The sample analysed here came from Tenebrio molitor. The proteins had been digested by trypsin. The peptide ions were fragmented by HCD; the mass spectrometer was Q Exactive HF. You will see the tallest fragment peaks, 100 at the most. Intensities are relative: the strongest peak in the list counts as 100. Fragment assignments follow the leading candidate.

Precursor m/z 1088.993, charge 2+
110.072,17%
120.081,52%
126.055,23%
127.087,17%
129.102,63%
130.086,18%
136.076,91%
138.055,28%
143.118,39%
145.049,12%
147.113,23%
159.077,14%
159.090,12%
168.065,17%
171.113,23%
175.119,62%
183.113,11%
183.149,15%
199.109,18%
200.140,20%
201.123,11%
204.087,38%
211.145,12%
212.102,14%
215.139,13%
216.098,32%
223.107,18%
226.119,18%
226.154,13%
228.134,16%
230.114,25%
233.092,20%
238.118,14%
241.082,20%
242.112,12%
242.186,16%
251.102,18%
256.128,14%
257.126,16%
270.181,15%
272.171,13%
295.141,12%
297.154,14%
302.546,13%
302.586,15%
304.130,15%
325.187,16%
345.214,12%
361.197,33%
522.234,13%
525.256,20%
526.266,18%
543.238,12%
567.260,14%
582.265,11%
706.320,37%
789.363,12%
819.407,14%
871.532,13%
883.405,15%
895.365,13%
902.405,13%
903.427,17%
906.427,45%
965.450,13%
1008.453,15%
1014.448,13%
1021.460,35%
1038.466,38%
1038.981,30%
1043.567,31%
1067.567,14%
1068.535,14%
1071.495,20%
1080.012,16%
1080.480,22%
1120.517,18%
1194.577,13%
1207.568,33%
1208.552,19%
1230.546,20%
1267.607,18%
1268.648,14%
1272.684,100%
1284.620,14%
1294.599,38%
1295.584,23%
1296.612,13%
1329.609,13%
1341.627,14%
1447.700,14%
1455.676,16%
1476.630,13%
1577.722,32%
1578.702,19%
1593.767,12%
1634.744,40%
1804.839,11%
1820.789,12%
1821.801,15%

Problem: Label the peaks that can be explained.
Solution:
m/z 159.090: W immonium
m/z 171.113: a2
m/z 175.119: y1
m/z 199.109: b2
m/z 216.098: internal-GTG
m/z 228.134: a3
m/z 238.118: b3-H2O
m/z 256.128: b3
m/z 361.197: y2
m/z 543.238: b6
m/z 706.320: y5
m/z 789.363: y13^2
m/z 819.407: y6
m/z 883.405: b9
m/z 902.405: y16-NH3^2
m/z 906.427: y7
m/z 1021.460: y8
m/z 1038.466: y19^2
m/z 1080.480: p-NH3^2
m/z 1120.517: y9
m/z 1207.568: y10
m/z 1294.599: y11
m/z 1577.722: y13
m/z 1634.744: y14
m/z 1820.789: y16
m/z 1821.801: y16 M+1

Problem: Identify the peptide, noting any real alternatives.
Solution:
#1 TPGTGEGPWSSVDSLSEEWR	99%

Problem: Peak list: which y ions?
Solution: y1, y2, y5, y6, y7, y8, y9, y10, y11, y13, y14, y16 and y19.

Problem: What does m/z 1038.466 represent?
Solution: m/z 1038.466 is identified as y19^2, representing the last 19 residues (PGTGEGPWSSVDSLSEEWR), charge 2+.

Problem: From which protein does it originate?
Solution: 56 kDa early-staged encapsulation-inducing protein (enp-2, Q9Y1W6), residues 79 to 98; the same sequence is also encoded elsewhere (other genes: 1).

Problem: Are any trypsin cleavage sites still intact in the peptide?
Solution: Missed sites: 0.